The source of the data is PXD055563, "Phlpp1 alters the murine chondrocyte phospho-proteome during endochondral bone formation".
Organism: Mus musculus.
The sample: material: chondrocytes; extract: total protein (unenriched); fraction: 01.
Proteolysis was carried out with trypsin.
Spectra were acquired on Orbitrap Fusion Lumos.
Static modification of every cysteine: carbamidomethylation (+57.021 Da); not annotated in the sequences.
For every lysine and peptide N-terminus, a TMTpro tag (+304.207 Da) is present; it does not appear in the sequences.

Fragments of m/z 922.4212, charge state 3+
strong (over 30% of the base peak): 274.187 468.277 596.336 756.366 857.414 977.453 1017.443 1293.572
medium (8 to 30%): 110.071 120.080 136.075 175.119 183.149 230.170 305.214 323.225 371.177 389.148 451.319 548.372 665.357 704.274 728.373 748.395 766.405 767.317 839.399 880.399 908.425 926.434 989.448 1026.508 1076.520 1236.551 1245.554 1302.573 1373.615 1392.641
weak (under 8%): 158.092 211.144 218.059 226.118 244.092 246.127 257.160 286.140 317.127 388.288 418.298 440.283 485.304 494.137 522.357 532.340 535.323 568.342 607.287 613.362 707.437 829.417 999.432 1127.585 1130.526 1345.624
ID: YQCTCLDGAVGCVPLCSMDVR, secure
PTMs: only the fixed ones; Formula: C107[13C]7H186N30[15N]2O37S5; Precursor error: -0.7 ppm; Bonds covered: 18 of 20; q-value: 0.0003; From protein: CCN family member 2 (Ccn2, P29268); Protein positions: 121-141; Species: Mus musculus
Fragment ions: 136.075 is imm(Y) | 158.092 is y1-NH3 | 175.119 is y1 | 183.149 is internal PL-CO | 211.144 is internal PL | 218.059 is internal GC | 244.092 is internal DGA | 257.160 is y2-NH3 | 274.187 is y2 | 286.140 is internal LDG | 305.214 is whole tag | 317.127 is internal VGC | 371.177 is internal PLC | 389.148 is internal CLD | 440.283 is a1 | 468.277 is b1 | 494.137 is internal CSMD | 568.342 is a2 | 596.336 is b2 | 607.287 is y5 | 704.274 is internal PLCSMD | 728.373 is a3 | 756.366 is b3 | 767.317 is y6 | 829.417 is a4 | 839.399 is b4-H2O | 857.414 is b4 | 880.399 is y7 | 977.453 is y8 | 989.448 is a5 | 999.432 is b5-H2O | 1017.443 is b5 | 1076.520 is y9 | 1130.526 is b6 | 1236.551 is y10 | 1245.554 is b7 | 1293.572 is y11 | 1302.573 is b8 | 1345.624 is a9 | 1373.615 is b9 | 1392.641 is y12